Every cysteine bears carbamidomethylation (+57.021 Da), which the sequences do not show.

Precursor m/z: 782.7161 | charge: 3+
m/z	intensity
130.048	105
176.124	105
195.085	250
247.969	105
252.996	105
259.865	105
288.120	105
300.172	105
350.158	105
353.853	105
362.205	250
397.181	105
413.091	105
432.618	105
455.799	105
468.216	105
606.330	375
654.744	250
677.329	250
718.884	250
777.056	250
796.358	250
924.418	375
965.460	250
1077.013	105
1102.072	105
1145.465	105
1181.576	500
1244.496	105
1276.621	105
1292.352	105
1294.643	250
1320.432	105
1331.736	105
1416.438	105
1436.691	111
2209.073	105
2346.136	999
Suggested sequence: HGTTAEQAQKLESGSTNPFSGAK [90%]
PTMs: none; Calculated monoisotopic mass: 2345.1248 Da; Matched intensity: 48%; Backbone bonds with an ion: 10 of 22; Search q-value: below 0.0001; Observed mass: 2345.126 Da; Stretches of unproven order: E6-A8, K10-E12, G14-N17, P18-F19, S20-K23
Assignments: 195.085 is b_2; 362.205 is y_4; 397.181 is b_4; 468.216 is b_5; 606.330 is y_6; 796.358 is b_8; 924.418 is b_9; 965.460 is y_10; 1276.621 is b_12-18; 1294.643 is b_12; 2209.073 is y_22; 2346.136 is precursor

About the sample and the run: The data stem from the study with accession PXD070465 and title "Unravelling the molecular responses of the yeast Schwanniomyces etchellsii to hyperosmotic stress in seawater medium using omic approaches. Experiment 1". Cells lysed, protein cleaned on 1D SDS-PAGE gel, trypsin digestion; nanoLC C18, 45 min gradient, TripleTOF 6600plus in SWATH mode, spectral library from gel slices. Recorded for this sample: organism: Schwanniomyces etchellsii; strain: CECT 11406; material: yeast cells. The digest was prepared with trypsin. Data were collected on TripleTOF 6600+.